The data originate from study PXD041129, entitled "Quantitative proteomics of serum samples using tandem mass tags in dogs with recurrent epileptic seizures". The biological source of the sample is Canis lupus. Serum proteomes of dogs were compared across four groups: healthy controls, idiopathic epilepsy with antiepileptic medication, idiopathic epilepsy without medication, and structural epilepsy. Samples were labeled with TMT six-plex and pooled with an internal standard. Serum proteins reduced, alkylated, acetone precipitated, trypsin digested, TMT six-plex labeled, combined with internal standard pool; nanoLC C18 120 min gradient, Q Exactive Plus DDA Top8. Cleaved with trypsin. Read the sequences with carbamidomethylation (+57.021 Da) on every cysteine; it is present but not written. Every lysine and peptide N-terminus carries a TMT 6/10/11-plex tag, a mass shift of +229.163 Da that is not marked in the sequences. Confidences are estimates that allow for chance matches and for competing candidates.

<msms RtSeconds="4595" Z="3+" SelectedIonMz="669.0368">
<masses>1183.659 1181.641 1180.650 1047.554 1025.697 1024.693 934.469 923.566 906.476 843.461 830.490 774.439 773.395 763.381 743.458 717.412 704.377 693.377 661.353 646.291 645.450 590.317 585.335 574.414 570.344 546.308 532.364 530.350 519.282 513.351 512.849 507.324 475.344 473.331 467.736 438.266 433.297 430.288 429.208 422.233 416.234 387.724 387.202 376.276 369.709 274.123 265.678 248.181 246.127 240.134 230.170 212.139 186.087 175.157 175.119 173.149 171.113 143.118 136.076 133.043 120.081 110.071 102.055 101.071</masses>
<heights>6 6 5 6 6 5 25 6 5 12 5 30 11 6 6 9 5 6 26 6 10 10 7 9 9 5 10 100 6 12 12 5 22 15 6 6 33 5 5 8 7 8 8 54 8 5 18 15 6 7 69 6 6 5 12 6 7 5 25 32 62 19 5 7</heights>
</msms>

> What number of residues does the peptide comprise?
Number of residues: 15.

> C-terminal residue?
K (lysine).

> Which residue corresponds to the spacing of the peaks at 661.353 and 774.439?
The gap comes to 113.086. The residue that fits is leucine or isoleucine (L/I), residue mass 113.084.

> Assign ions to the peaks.
376.276: y1+; 433.297: y2+; 530.350: y3+; 265.678: y3++; 743.458: y5+; 430.288: b2+; 590.317: b3+; 661.353: b4+; 774.439: b5+; 934.469: b6+; 1047.554: b7+; 906.476: a6+; 133.043: Imm-C(cam); 230.170: intact tag

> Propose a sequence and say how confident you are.
#1 SLCALCIGSANVPGK - 99%

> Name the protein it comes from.
Serotransferrin (INHCA, A0A8C0TKF4), residues 567 to 581; the same sequence is also encoded elsewhere (other genes: 1).

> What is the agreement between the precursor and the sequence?
Theoretical m/z = 669.0373, thus error = -0.8 ppm.

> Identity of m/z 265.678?
m/z 265.678 is y3++: the last 3 residues (PGK), charge 2+.